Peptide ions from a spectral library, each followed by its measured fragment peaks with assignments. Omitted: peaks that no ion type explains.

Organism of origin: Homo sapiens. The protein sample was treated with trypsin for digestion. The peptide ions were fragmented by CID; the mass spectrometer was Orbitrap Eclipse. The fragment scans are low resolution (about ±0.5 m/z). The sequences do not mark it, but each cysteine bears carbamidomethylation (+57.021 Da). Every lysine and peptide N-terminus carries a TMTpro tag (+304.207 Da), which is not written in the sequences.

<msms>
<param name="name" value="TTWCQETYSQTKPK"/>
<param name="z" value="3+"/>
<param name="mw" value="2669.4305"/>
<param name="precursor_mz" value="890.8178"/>
<mass>548.4 549.4 649.0 730.6 781.0 845.6 853.3 981.6 989.7 1053.2 1062.3 1081.8 1110.5 1133.3 1211.6</mass>
<rel_int>759 166 194 95 201 78 77 103 75 299 1000 113 138 121 93</rel_int>
<annotation>"y2" "y2 isotope" "y6++" "y7++" "y8++" "y9++" "b4" "b5" "y11++" "b12-H2O++" "b12++" "y4" "b6 or b13++" "y13++" "b7"</annotation>
</msms>
Estimated probability: 0.99

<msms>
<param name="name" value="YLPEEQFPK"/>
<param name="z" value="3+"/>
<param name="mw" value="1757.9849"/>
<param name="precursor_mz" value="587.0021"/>
<mass>274.8 348.4 451.3 452.3 468.6 533.0 548.4 549.3 581.3 606.5 695.4 696.5 807.4 808.4 936.5 1064.6 1065.6 1211.6 1212.7</mass>
<rel_int>165 83 37 13 183 405 943 229 58 1000 49 16 84 37 22 66 39 57 35</rel_int>
<annotation>"y2++" "y3++" "y1" "y1 isotope" "b5++" "b6++" "y2" "y2 isotope" "b2" "b7++" "y3" "y3 isotope" "b4" "b4 isotope" "b5" "b6" "b6 isotope" "b7" "b7 isotope"</annotation>
</msms>
Estimated probability: 0.99